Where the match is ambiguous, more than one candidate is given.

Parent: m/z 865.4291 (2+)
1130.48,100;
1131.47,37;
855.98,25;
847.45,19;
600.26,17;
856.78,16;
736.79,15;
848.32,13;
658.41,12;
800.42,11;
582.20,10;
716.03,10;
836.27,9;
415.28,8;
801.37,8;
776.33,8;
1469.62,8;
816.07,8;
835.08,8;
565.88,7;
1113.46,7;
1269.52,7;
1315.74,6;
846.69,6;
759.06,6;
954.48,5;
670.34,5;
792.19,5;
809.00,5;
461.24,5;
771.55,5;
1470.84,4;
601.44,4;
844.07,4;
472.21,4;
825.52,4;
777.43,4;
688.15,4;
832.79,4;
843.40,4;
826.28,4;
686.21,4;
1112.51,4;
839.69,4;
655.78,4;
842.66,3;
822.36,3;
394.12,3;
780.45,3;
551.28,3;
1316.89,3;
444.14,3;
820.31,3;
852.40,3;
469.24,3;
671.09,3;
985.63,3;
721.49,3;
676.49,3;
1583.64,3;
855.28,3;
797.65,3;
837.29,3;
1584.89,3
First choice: LGEDGKPGAEWETVNK
ID confidence: near certain
Mods: none; Molecular formula: C75H116N20O27; Calculated mass: 1728.8319 Da; Share of listed intensity explained: 52%; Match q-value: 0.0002; Residues the ladder does not order: P7-E10, W11-E12, T13-V14
Labelled peaks: 1130.48 [y(10)]; 1131.47 [y(10) 13C]; 600.26 [b(6)]; 658.41 [y(12)²⁺]; 582.20 [b(6)-H2O]; 716.03 [y(13)²⁺]; 415.28 [b(4)]; 776.33 [y(6)]; 1469.62 [b(14)]; 565.88 [y(10)²⁺]; 1113.46 [y(10)-NH3]; 1269.52 [b(12)]; 1315.74 [y(12)]; 954.48 [b(10)]; 809.00 [y(15)²⁺]; 461.24 [y(4)]; 601.44 [b(6) 13C]; 472.21 [b(5)]; 777.43 [y(6) 13C]; 780.45 [y(14)²⁺]; 1316.89 [y(12) 13C]; 1583.64 [b(15)]

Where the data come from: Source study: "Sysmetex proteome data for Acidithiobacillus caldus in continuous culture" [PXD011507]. The material is from Acidithiobacillus caldus. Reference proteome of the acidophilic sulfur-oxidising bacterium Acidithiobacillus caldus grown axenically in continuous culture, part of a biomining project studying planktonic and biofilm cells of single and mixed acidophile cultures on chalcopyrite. Recorded for this sample: strain: DSM 8584; genome: GCF_000175575.2; setting: axenic continuous culture, 38 °C; medium: Mackintosh basal salt medium with 5 mM potassium tetrathionate, pH 2.0. Protein cleavage by trypsin. Spectra from LTQ Orbitrap Elite, fragmentation method CID. MS2 resolution: low (0.5 m/z tolerance).